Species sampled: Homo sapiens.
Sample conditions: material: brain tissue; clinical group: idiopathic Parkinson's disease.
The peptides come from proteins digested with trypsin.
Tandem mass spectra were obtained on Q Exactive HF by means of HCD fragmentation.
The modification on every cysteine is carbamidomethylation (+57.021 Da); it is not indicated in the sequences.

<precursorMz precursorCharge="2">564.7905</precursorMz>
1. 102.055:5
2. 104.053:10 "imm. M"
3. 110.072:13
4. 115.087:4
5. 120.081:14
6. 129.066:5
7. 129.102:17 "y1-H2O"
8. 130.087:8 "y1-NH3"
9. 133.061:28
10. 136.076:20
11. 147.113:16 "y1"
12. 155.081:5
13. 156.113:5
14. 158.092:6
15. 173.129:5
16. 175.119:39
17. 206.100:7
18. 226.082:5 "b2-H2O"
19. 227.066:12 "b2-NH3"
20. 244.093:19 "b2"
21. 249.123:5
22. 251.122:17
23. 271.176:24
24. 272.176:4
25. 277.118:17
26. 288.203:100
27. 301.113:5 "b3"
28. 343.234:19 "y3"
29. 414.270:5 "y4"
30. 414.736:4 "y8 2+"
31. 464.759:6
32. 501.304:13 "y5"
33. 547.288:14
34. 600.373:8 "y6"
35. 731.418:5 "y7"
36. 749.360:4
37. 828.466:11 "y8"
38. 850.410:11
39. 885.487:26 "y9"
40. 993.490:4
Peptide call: DQGPMVSAPVK
Posterior probability: 0.99
Monoisotopic mass: 1127.5645 Da | Matched intensity: 34% | Bonds covered: 8 of 10 | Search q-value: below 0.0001 | Protein match: Microtubule-associated protein 6 (MAP6, Q96JE9) | Position in protein: 594-604